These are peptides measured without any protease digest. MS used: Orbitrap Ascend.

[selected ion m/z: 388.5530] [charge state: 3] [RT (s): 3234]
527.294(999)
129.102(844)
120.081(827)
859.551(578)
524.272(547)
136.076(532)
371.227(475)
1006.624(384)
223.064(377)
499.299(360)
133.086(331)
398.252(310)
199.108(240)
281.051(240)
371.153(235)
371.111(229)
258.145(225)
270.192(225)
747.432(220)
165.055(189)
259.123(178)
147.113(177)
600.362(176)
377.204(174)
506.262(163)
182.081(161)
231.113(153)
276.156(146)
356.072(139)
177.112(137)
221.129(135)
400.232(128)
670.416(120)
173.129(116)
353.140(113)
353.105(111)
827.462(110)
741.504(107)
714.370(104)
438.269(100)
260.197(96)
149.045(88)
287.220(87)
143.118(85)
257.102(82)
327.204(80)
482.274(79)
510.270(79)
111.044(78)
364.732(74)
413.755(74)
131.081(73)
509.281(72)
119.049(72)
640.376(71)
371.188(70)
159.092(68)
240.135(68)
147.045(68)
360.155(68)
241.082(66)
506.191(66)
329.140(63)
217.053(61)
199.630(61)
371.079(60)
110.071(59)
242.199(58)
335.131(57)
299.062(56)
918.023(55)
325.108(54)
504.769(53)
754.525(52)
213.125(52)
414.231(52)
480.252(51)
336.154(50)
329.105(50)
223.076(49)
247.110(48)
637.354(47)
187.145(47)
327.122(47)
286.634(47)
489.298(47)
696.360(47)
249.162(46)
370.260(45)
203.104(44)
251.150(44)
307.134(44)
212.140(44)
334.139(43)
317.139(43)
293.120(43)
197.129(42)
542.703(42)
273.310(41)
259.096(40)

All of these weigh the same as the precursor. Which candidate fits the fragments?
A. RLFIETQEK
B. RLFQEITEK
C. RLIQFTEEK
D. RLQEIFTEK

RLQEIFTEK (D). How many b and y ions match? 4 for A, 5 for B, 5 for C and 10 for D.

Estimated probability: 99%
Ion assignments:
* 120.081 = immonium F
* 129.102 = y1-H2O
* 147.113 = y1
* 199.630 = b3++
* 242.199 = a2
* 258.145 = y2-H2O
* 270.192 = b2
* 276.156 = y2
* 370.260 = a3
* 377.204 = y3
* 398.252 = b3
* 499.299 = a4
* 506.262 = y4-H2O
* 510.270 = b4-NH3
* 524.272 = y4
* 527.294 = b4
* 637.354 = y5
* 640.376 = b5